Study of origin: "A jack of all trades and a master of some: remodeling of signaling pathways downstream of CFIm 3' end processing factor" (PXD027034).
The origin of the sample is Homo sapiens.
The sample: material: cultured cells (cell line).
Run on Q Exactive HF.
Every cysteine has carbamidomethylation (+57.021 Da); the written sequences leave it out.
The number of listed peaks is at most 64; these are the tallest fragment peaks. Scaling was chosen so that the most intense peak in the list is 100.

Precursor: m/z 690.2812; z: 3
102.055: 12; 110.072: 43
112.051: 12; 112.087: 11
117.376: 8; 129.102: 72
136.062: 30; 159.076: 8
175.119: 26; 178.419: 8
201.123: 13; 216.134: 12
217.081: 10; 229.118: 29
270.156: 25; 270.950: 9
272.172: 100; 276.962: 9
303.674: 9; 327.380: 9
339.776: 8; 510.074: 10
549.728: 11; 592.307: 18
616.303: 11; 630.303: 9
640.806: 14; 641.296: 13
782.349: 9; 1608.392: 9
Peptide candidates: unknown
Observed mass: 2067.822 Da